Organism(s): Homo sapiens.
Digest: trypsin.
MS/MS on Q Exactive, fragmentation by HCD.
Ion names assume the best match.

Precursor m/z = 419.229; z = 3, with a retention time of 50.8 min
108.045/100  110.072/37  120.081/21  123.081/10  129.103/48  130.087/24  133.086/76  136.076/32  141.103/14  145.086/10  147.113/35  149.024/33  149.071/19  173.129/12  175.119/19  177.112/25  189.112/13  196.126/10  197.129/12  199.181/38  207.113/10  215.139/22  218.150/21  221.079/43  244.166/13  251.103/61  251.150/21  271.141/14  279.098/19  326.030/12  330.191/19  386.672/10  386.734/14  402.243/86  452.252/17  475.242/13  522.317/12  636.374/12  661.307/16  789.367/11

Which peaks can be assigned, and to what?
y1-H2O at 129.10, y1-NH3 at 130.09, imm(Y) at 136.08, y1 at 147.11, y2 at 218.15, a2 at 251.10, b2 at 279.10, y4 at 452.25, y6 at 636.37

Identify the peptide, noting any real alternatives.
DYVK[GG]ALAYAK [99%]

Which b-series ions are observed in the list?
b2.

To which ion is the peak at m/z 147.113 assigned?
It is y1 at m/z 147.113: the last residue (K), charge 1+.

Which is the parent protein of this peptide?
WD repeat-containing protein 48 (WDR48, Q8TAF3), residues 118 to 127.

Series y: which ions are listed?
y1, y2, y4 and y6.